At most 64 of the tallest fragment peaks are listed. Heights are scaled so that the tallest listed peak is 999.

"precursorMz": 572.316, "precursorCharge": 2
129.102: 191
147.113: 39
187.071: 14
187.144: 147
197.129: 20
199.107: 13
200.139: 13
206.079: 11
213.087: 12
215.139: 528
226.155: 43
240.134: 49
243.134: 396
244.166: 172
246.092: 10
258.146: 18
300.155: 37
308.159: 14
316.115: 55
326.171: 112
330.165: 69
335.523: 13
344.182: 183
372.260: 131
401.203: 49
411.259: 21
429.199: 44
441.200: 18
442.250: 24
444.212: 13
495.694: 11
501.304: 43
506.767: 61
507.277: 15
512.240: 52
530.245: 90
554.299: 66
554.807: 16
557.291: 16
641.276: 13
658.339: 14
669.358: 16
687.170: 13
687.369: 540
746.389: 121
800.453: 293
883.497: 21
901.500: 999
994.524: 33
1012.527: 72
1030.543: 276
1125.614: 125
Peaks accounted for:
y1 +K	147.113
y2 +P	244.166
y3 +K	372.260
y4 +E	501.304
y6 +DA	687.369
y7 +L	800.453
y8 +T	901.500
y9 +E	1030.543
b2 +LE	243.134
b3 +T	344.182
y1-H2O	129.102
y2-H2O	226.155
y6-H2O	669.358
y8-H2O	883.497
y8-H2O²⁺	442.250
y9-H2O	1012.527
y9-H2O²⁺	506.767
b3-H2O	326.171
a2	215.139
DA internal	187.071
EK-H2O internal	240.134
EK internal	258.146
LDA internal	300.155
DAE internal	316.115
TLD internal	330.165
TLDA internal	401.203
LDAE internal	429.199
DAEK internal	444.212
Best hit: LETLDAEKPK
Estimated confidence: almost certain, 99%
Formula: C50H86N12O18 | Share of listed intensity explained: 84% | Precursor neutral mass: 1142.617 Da | Order taken from the database: D5-A6

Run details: The study covers Spodoptera frugiperda and Trichoplusia ni. Conditions of this sample: strain: High Five; material: cells; extract: tryptic peptides, high pH reversed-phase prefractionated; method: MaxQuant Andromeda peak list, HCD FTMS. The protein sample was treated with trypsin for digestion. Multiply charged fragments may be listed at their singly charged m/z, since the data were charge-deconvoluted.